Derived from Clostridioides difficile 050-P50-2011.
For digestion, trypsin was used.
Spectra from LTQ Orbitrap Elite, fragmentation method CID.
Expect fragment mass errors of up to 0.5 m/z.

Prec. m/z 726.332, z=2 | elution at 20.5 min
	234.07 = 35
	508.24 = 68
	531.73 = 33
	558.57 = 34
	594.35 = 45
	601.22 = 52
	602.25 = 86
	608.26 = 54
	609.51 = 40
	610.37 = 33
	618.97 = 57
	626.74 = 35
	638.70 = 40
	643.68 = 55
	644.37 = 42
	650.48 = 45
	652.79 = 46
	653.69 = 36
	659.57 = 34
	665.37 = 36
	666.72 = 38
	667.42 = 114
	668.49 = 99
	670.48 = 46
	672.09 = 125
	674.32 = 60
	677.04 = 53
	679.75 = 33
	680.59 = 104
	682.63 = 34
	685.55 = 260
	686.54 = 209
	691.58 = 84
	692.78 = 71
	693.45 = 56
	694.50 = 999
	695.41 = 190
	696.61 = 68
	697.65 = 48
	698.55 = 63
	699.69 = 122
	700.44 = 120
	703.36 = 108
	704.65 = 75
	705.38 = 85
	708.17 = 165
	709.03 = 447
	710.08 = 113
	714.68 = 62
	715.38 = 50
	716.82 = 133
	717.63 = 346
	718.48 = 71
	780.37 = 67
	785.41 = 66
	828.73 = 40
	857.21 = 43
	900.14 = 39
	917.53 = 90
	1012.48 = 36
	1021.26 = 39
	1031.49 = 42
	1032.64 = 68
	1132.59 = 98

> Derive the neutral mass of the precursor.
1450.649 Da = 2 × (m/z − 1.00728).

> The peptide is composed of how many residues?
It has 14 residues.

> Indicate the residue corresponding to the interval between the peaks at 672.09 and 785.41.
The residue matching the gap of 113.32 is leucine or isoleucine (L/I), residue mass 113.08.

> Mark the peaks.
234.07 [y2+]; 602.25 [y12++]; 667.42 [y7+]; 672.09 [b6+]; 717.63 [parent-H2O++]; 780.37 [y8+]; 785.41 [b7+]; 917.53 [y9+]; 1012.48 [b10-H2O+]; 1031.49 [y10+]; 1132.59 [y11+]

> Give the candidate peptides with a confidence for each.
M(ox)TATNHLGTSGMSK (99%)